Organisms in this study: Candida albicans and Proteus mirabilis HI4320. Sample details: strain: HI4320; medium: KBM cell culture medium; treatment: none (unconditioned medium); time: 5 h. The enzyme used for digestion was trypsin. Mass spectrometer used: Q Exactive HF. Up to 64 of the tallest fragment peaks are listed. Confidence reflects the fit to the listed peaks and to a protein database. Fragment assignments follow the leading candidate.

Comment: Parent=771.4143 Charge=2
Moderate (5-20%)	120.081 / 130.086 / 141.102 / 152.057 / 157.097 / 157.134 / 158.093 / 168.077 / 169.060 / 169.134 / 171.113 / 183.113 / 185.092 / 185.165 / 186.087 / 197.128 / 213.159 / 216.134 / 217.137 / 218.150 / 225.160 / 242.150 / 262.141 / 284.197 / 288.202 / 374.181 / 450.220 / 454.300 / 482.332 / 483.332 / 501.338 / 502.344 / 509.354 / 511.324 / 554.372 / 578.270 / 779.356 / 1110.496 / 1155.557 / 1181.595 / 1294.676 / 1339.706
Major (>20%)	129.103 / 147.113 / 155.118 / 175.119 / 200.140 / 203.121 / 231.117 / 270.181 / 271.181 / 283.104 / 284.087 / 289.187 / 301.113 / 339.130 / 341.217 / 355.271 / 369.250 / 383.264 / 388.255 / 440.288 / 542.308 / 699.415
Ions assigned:
* 175.119 = y1 +R
* 288.202 = y2 +L
* 699.415 = y6
* 542.308 = y9++ +NNR
* 231.117 = b2 +VM
* 1155.557 = b10
* 158.093 = y1-NH3
* 271.181 = y2-NH3
* 1181.595 = y10-NH3
* 1294.676 = y11-NH3
* 203.121 = a2
Sequence: VMIDNNRPNTVLR
Probability: 99%
PTMs: none
Formula: C64H112N22O20S
Calculated mass: 1540.8144 Da
Precursor error: -0.2 ppm
Bonds covered: 6 of 12
Organism: Proteus mirabilis
Measured neutral mass: 1540.814 Da
Stretches of unproven order: V1-M2, I3-D4, N5-R7, P8-T10